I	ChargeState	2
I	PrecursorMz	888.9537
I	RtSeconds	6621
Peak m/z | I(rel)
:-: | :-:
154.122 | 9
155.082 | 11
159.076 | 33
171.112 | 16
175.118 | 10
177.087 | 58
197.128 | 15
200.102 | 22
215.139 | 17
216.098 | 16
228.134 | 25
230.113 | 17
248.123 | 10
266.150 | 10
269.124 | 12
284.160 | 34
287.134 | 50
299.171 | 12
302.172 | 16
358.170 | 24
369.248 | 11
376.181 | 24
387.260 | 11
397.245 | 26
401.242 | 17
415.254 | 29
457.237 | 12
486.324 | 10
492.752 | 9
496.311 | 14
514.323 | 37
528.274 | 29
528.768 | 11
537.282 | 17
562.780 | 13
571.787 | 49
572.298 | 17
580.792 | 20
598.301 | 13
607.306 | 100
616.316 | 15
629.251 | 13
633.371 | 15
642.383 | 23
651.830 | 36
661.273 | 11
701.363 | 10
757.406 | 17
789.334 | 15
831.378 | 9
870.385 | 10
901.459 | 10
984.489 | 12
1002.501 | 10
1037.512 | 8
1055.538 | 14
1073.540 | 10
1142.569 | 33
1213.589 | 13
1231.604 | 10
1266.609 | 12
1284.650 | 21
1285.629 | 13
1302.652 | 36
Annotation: 177.09 (y2), 248.12 (y3), 376.18 (y5), 215.14 (b2), 302.17 (b3), 415.25 (b4), 514.32 (b5), 642.38 (b6), 757.41 (b7), 901.46 (b9), 1002.50 (b10), 1073.54 (b11), 1231.60 (b13), 1302.65 (b14), 159.08 (y2-H2O), 230.11 (y3-H2O), 287.13 (y4-H2O), 358.17 (y5-H2O), 457.24 (y6-H2O), 528.27 (y7-H2O), 197.13 (b2-H2O), 284.16 (b3-H2O), 397.25 (b4-H2O), 496.31 (b5-H2O), 984.49 (b10-H2O), 1055.54 (b11-H2O), 1142.57 (b12-H2O), 1213.59 (b13-H2O), 1284.65 (b14-H2O), 1285.63 (b14-NH3), 387.26 (a4), 486.32 (a5), 171.11 (AV internal), 200.10 (AGA internal), 216.10 (GAS internal), 228.13 (VQ internal), 299.17 (AVAG internal)
Assignment: LTSLVQDGSTASAAVAGASA
Match confidence: high, 99%
Elemental formula: C73H125N21O30
Calculated monoisotopic mass: 1775.8901 Da
Error: +1.5 ppm
Explained intensity: 62%
Bonds covered: 14 of 19
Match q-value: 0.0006
Observed mass: 1775.893 Da
Order not fixed by the main ion series: L1-T2, G8-S9, S12-A13, A16-G17, S19-A20

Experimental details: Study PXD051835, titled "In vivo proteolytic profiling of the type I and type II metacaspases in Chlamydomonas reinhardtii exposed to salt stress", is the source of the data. Species sampled: Chlamydomonas reinhardtii. Sample conditions: material: cells; extract: N-terminal peptides enriched by strong cation exchange; mix: wild type (light label) and metacaspase mutant (heavy label). The peptides result from digestion with trypsin. Instrument: Q Exactive HF (fragmentation by HCD).